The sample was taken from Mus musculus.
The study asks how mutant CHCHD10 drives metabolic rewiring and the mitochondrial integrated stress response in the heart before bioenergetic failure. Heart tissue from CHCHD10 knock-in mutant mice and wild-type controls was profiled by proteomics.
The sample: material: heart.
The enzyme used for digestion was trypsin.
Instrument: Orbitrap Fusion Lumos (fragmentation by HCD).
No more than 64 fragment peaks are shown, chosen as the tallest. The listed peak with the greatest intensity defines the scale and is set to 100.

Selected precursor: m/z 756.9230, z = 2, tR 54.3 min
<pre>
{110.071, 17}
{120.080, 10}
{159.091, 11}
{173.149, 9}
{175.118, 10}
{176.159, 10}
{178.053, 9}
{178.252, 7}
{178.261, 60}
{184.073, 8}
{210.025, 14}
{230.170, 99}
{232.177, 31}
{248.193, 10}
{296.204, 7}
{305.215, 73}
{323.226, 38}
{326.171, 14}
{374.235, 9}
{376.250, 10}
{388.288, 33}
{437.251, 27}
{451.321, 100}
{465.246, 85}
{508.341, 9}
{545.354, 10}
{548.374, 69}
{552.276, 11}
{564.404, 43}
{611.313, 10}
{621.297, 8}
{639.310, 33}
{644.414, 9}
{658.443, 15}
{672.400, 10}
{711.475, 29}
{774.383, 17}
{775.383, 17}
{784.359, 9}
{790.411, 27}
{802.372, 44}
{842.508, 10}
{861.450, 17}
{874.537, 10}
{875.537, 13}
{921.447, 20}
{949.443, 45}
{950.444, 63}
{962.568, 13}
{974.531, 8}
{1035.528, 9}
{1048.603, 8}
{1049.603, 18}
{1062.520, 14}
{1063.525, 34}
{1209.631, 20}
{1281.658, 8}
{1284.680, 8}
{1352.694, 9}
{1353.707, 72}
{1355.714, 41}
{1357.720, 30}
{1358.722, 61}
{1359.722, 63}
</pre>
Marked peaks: 451.32 y1 | 465.25 b1 | 305.22 tag ion | 949.44 b5 | 802.37 b4 | 564.40 y2 | 639.31 b3 | 711.48 y3 | 437.25 a1 | 921.45 a5 | 774.38 a4 | 1062.52 b6 | 552.28 b2 | 611.31 a3 | 120.08 imm(F) | 874.54 y4 | 784.36 b4-H2O | 621.30 b3-H2O | 1048.60 y6
Proposed peptide: (+304.21)-C(+57.02)SSYFLK(+304.21)
Conf.: confident
Not ruled out: nothing close
Formula: C57[13C]14H111N11[15N]4O18S
Monoisotopic mass: 1511.8303 Da
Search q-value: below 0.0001
Protein match: Coiled-coil-helix-coiled-coil-helix domain-containing protein 7 (Chchd7, Q8K2Q5)
Protein's organism: Mus musculus
Residues the ladder does not order: none